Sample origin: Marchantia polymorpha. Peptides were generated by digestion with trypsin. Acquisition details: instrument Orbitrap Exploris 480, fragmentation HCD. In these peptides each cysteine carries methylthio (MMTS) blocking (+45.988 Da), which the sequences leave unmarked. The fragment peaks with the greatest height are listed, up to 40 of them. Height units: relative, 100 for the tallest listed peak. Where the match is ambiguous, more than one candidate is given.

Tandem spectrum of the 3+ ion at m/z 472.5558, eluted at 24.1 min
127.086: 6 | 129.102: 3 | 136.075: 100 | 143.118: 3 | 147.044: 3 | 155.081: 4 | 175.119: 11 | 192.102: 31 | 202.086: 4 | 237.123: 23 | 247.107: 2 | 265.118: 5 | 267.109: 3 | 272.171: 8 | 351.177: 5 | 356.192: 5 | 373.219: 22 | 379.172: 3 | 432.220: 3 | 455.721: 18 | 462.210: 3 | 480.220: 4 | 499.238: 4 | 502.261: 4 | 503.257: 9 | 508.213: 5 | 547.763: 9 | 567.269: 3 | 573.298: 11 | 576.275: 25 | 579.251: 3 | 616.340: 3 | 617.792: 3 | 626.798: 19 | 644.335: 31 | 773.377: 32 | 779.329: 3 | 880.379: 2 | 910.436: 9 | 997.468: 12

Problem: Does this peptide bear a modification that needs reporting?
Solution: No modifications to list.

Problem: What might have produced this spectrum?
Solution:
* YTGPSHEAAEPTR: 99%

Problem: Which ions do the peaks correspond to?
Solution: y1 = 175.12; y3 = 373.22; y4 = 502.26; y5 = 573.30; y6 = 644.34; y7 = 773.38; y8 = 910.44; y8(2+) = 455.72; y9 = 997.47; y9(2+) = 499.24; y10(2+) = 547.76; y11(2+) = 576.28; y12(2+) = 626.80; b2 = 265.12; y3-NH3 = 356.19; y11-H2O(2+) = 567.27; y12-H2O(2+) = 617.79; b2-H2O = 247.11; a2 = 237.12; int GP-CO = 127.09; int GP = 155.08; int HE = 267.11; int GPSH = 379.17; Imm-Y = 136.08

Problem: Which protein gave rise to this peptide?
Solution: Rab-GAP TBC domain-containing protein (Mp_zg01250, A0A679DY03), residues 211 to 223; the same sequence is also encoded elsewhere (other genes: 1).